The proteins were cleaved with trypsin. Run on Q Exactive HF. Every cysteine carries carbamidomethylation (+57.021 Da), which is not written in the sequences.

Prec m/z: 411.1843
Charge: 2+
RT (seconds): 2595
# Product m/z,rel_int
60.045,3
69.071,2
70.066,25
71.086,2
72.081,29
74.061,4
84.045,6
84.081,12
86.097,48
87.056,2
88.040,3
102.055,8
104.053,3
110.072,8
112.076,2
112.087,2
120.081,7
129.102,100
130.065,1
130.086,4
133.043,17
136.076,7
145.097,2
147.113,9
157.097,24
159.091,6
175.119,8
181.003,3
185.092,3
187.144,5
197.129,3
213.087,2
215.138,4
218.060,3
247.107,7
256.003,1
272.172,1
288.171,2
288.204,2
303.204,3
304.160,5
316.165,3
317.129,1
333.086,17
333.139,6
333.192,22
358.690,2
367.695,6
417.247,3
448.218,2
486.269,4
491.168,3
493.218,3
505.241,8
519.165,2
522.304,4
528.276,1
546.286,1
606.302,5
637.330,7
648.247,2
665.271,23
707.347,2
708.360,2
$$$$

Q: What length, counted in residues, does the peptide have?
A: Residue count: 7.

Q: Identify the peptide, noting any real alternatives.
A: GVCGDWK
How sure: very strong

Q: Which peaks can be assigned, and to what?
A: [(72.08, "V immonium"), (84.08, "K-17 immonium"), (88.04, "D immonium"), (129.10, "a2"), (130.09, "y1-17"), (133.04, "C(cam) immonium"), (147.11, "y1"), (157.10, "b2"), (159.09, "W immonium"), (218.06, "internal CG"), (316.17, "y2-17"), (317.13, "b3"), (333.09, "internal CGD"), (333.14, "y5^2+"), (333.19, "y2"), (448.22, "y3"), (505.24, "y4"), (519.17, "internal CGDW"), (648.25, "y5-17"), (665.27, "y5")]

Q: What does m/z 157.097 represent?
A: The signal at m/z 157.097 corresponds to b2, namely the first 2 residues (GV), charge 1+.